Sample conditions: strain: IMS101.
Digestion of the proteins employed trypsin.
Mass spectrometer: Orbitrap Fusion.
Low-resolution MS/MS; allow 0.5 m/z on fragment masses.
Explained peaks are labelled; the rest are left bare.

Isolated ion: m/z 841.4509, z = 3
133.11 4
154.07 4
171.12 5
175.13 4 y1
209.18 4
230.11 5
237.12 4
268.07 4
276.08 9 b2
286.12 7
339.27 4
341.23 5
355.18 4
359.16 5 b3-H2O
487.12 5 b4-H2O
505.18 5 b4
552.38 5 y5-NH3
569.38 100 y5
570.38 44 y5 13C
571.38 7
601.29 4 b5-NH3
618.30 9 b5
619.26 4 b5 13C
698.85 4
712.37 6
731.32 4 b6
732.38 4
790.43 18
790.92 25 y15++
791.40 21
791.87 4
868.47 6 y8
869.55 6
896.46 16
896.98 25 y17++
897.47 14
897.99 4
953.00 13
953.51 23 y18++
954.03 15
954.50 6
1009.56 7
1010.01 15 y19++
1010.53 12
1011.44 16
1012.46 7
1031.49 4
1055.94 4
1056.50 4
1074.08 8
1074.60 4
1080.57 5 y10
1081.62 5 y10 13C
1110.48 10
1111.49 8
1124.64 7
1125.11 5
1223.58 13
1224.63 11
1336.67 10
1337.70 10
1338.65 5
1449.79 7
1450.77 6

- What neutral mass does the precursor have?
  (m/z − 1.00728) × 3 = 2521.331 Da.

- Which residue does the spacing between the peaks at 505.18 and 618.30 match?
  Subtraction gives 113.12, which matches the residue mass of leucine or isoleucine (L/I) (113.08).

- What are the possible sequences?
  * DC(cam)TQLLLVGATNRPDALDPALLR (almost certain)

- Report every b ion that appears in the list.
  b2, b4, b5 and b6.